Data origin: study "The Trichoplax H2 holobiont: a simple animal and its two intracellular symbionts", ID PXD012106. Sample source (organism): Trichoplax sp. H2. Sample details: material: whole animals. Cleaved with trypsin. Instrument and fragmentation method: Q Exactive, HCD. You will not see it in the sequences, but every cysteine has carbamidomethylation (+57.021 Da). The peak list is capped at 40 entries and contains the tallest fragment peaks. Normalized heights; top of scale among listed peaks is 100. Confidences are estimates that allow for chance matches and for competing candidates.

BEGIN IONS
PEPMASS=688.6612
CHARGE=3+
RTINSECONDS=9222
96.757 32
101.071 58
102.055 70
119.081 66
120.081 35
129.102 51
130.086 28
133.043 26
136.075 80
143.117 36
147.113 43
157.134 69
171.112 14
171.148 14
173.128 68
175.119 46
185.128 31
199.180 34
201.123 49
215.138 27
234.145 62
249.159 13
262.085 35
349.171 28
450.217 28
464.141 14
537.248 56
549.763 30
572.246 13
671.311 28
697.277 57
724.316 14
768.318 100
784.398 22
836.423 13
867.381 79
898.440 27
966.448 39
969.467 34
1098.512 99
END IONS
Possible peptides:
1. VSEFHAINAEVVACSTDSK, secure, 99%
Mods: only the fixed ones
Theoretical neutral mass: 2062.9630 Da
Intensity explained: 66%
Backbone bonds with an ion: 13 of 18
Residues whose order the peaks leave open: V1-A6
Annotation:
768.318	y7
1098.512	b10
867.381	y8
102.055	imm. E
157.134	int(AI-CO)
234.145	y2
697.277	y6
537.248	y5
129.102	y1-H2O
147.113	y1
966.448	y9
143.117	int(VA-CO)
120.081	imm. F
969.467	b9
185.128	int(AI)
549.763	b10^2
349.171	y3
671.311	b6
450.217	y4
130.086	y1-NH3
898.440	b8
133.043	imm. C(cam)
784.398	b7
464.141	int(CSTD)
171.112	int(VA)